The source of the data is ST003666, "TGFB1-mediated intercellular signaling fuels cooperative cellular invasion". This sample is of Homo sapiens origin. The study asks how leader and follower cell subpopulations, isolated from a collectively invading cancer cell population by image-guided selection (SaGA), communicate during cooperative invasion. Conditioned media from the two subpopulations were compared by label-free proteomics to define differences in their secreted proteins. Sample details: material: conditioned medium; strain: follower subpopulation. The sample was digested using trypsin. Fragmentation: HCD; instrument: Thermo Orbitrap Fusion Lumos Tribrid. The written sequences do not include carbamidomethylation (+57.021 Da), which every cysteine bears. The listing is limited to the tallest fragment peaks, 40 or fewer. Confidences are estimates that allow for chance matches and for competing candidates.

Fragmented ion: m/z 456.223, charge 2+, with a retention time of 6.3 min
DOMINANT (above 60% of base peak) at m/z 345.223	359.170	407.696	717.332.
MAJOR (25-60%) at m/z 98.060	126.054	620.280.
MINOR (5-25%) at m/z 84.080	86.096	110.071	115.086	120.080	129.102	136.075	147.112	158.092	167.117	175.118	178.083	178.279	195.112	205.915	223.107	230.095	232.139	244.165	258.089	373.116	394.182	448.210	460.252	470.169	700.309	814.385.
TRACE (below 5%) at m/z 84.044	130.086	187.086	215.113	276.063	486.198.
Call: PPPCDLGR
Certainty: 0.99
Modified residues: only the fixed ones | Elemental formula: C38H62N12O12S | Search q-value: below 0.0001 | Protein: Latent-transforming growth factor beta-binding protein 4 (LTBP4, Q8N2S1) | Location: 637-644 | Observed mass: 910.431 Da | Residues the ladder does not order: none
Assignments: {"86.096": "L/I immonium", "158.092": "y1-NH3", "167.117": "a2", "175.118": "y1", "195.112": "b2", "215.113": "y2-NH3", "230.095": "internal PC-CO", "232.139": "y2", "258.089": "internal PC", "276.063": "internal CD", "345.223": "y3", "359.170": "y6²⁺", "373.116": "internal PCD", "407.696": "y7²⁺", "460.252": "y4", "470.169": "internal PPCD", "486.198": "internal PCDL", "620.280": "y5", "700.309": "y6-NH3", "717.332": "y6", "814.385": "y7"}